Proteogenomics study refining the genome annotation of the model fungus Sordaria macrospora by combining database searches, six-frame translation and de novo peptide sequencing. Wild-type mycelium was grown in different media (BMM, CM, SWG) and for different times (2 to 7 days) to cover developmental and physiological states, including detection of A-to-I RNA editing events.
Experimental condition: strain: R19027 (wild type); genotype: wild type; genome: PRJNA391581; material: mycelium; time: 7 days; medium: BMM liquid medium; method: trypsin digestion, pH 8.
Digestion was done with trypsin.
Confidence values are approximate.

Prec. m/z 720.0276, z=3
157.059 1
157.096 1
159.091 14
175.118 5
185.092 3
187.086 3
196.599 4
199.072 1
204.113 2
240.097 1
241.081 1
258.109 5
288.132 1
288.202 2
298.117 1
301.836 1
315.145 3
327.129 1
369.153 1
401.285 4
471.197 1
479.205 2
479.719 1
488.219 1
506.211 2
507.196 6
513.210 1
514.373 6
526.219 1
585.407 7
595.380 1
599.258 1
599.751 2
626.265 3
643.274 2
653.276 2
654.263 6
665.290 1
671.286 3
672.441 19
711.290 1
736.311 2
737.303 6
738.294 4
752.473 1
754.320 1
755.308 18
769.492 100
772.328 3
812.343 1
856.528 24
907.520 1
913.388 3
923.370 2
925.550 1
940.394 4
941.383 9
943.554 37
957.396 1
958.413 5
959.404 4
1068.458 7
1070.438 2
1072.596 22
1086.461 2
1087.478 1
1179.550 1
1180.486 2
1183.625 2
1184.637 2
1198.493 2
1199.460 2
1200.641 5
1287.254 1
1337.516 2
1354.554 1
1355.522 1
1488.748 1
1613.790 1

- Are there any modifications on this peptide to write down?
  No, there is none to report.

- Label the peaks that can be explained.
  175.118: y1; 288.202: y2; 401.285: y3; 514.373: y4; 585.407: y5; 672.441: y6; 769.492: y7; 856.528: y8; 943.554: y9; 1072.596: y10; 1200.641: y11; 671.286: b6; 772.328: b7; 958.413: b8; 1086.461: b9; 752.473: y7-NH3; 925.550: y9-H2O; 1183.625: y11-NH3; 199.072: b2-NH3; 369.153: b4-H2O; 506.211: b5-H2O; 507.196: b5-NH3; 653.276: b6-H2O; 654.263: b6-NH3; 754.320: b7-H2O; 755.308: b7-NH3; 940.394: b8-H2O; 941.383: b8-NH3; 471.197: b8-NH3++; 1068.458: b9-H2O; 1198.493: b10-NH3; 599.258: b10-H2O++; 599.751: b10-NH3++; 157.096: internal SP-CO; 185.092: internal SP; 240.097: internal QE-H2O; 258.109: internal QE; 288.132: internal TW; 315.145: internal WQ; 595.380: internal PSALLL; 159.091: immonium W; 1184.637: y11-NH3 isotope

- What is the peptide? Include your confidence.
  {"QSGNHFTWQESSPSALLLR": "99%"}

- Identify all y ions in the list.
  y1, y2, y3, y4, y5, y6, y7, y8, y9, y10 and y11.

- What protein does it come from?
  Peroxin 8 (SMACR_00126, A0A8S8ZTS5), residues 287 to 305.

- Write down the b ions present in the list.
  b6, b7, b8 and b9.

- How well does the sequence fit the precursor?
  Taking 720.0274 as the calculated m/z, the error equals +0.3 ppm.